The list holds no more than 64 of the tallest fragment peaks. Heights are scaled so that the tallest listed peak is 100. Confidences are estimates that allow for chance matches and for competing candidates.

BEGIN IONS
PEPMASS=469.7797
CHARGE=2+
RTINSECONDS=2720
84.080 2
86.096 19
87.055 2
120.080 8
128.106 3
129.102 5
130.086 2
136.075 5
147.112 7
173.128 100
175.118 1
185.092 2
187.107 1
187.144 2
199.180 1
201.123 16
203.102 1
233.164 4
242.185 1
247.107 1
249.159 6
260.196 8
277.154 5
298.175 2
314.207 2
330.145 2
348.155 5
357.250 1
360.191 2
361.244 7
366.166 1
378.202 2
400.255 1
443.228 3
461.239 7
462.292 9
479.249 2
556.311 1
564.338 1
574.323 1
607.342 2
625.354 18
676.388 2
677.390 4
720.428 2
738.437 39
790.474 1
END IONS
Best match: SILYTTLK (prob. 99%)
Theoretical neutral mass: 937.5484 Da
Precursor error: -3.8 ppm
Cleavages seen: 6 of 7
Order not fixed by the main ion series: S1-I2
Fragment annotation: 84.080 -> immonium K-NH3, 86.096 -> immonium L/I, 129.102 -> y(1)-H2O, 130.086 -> y(1)-NH3, 136.075 -> immonium Y, 147.112 -> y(1), 173.128 -> a(2), 185.092 -> int(TT-H2O), 201.123 -> b(2), 203.102 -> int(TT), 242.185 -> y(2)-H2O, 249.159 -> int(LY-CO), 260.196 -> y(2), 277.154 -> int(LY), 314.207 -> b(3), 348.155 -> int(YTT-H2O), 360.191 -> int(LYT-H2O), 361.244 -> y(3), 366.166 -> int(YTT), 378.202 -> int(LYT), 462.292 -> y(4), 479.249 -> int(LYTT), 607.342 -> y(5)-H2O, 625.354 -> y(5), 720.428 -> y(6)-H2O, 738.437 -> y(6)

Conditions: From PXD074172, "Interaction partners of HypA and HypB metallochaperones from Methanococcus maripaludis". The origin of the sample is Methanococcus maripaludis. Strep-tagged bait proteins purified on Strep-Tactin resin; bait-containing fractions combined and processed (some as gel bands); LC-MS/MS on Orbitrap Fusion Lumos. Sample details: material: Strep-Tactin affinity-purified protein complexes. enzyme=trypsin. The experiment used Orbitrap Fusion Lumos as its mass spectrometer.